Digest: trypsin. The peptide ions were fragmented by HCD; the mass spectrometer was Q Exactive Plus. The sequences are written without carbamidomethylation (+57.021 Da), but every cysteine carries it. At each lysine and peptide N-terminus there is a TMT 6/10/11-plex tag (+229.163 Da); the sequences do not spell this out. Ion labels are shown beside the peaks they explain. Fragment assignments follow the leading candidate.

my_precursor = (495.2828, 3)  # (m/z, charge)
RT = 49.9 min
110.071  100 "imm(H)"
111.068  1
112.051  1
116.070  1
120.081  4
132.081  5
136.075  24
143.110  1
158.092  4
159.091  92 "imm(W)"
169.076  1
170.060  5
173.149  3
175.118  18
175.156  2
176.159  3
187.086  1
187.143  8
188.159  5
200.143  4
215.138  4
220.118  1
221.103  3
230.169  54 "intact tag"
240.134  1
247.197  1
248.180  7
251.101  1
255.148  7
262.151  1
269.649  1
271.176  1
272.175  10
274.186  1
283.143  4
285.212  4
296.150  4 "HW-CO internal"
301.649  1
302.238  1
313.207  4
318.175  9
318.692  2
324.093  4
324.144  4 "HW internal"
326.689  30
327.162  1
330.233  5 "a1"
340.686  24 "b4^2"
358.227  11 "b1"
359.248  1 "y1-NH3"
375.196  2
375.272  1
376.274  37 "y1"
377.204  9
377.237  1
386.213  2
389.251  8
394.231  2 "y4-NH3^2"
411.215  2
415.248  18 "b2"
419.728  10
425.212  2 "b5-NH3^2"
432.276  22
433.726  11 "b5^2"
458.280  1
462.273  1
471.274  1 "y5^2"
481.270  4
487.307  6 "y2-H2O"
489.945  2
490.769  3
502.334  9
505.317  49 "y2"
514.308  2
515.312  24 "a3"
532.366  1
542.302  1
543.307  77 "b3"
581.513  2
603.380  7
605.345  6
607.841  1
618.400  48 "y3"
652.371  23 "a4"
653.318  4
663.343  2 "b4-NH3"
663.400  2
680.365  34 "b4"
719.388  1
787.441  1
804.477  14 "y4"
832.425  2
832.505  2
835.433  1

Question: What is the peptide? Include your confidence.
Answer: QGQHWLEK - 0.99

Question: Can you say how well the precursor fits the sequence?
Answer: The calculated m/z is 495.2856, so the error is -5.6 ppm.

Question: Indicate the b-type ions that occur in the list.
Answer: b1, b2, b3, b4 and b5.

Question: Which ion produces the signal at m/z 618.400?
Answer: m/z 618.400, ion y3, the last 3 residues (LEK), charge 1+.

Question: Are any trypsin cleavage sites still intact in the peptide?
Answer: Missed sites: 0.